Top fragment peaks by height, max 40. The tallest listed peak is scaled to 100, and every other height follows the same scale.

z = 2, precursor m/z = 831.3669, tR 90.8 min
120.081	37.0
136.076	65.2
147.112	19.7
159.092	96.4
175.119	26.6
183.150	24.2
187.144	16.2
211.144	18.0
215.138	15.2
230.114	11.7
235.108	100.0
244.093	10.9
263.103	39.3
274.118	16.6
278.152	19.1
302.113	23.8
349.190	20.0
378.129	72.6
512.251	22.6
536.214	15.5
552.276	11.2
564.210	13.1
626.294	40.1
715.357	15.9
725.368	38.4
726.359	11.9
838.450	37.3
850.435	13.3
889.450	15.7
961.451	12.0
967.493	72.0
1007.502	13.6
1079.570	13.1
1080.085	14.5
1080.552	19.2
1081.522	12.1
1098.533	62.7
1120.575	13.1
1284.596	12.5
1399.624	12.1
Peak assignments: y1+ +K 147.112, y2+ +M 278.152, y3+ +A 349.190, y4+ +Y 512.251, y5+ +N 626.294, y6+ +V 725.368, y7+ +L 838.450, y8+ +E 967.493, y9+ +M 1098.533, y10+ +W 1284.596, y11+ +D 1399.624, b2+ +DF 263.103, b3+ +D 378.129, b4+ +W 564.210, y9-NH3+ 1081.522, a2+ 235.108, a4+ 536.214, internal DW-CO 274.118, internal DW 302.113, F immonium 120.081, Y immonium 136.076, W immonium 159.092
Hits:
1) DFDWMELVNYAMK, probability 99%
PTMs: none; Monoisotopic mass: 1660.7266 Da; Precursor mass error: -4.4 ppm; Explained intensity: 75%; Backbone bonds with an ion: 11 of 12; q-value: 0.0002; From protein: Alanine--glyoxylate aminotransferase (PSYICH_LOCUS15400, A0A9P0DAQ4); Order not fixed by the main ion series: D1-F2

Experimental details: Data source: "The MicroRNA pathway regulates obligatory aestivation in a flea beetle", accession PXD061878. Taxonomy: Psylliodes chrysocephalus. Conditions of this sample: material: whole body, adult females (pool of 4). Cleavage enzyme: trypsin. Recorded with HCD fragmentation (instrument: Q Exactive).